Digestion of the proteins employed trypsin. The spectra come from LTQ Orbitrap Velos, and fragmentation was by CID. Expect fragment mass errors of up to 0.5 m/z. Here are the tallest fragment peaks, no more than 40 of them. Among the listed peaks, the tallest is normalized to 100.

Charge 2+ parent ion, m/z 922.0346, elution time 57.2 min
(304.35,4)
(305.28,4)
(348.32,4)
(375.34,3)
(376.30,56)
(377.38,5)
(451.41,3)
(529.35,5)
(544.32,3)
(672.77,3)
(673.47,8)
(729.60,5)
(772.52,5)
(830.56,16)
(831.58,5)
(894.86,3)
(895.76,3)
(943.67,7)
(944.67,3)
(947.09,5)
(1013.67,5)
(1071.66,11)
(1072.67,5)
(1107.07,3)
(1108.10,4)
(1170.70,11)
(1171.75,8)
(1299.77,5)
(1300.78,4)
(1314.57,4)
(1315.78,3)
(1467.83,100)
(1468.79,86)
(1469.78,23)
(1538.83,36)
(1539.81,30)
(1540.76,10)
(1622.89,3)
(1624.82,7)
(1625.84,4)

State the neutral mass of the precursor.
Mass (neutral) 1842.055 Da, computed as (m/z − 1.00728) × 2.

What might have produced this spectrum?
[iTRAQ8plex]-APAEVQITAEQLLR
Confidence: 99%
Alternative assignments: none found

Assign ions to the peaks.
348.32 -> a1, 376.30 -> b1, 377.38 -> b1 M+1, 529.35 -> y4, 544.32 -> b3, 673.47 -> b4, 729.60 -> y6, 772.52 -> b5, 830.56 -> y7, 831.58 -> y7 M+1, 943.67 -> y8, 944.67 -> y8 M+1, 1013.67 -> b7, 1071.66 -> y9, 1072.67 -> y9 M+1, 1170.70 -> y10, 1171.75 -> y10 M+1, 1299.77 -> y11, 1300.78 -> y11 M+1, 1467.83 -> y13, 1468.79 -> y13 M+1, 1538.83 -> b12-NH3, 1539.81 -> b12-NH3 M+1

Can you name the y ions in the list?
y4, y6, y7, y8, y9, y10, y11 and y13.

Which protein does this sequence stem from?
Crooked neck-like protein 1 (Crnkl1, P63155, Rattus norvegicus), residues 22 to 35.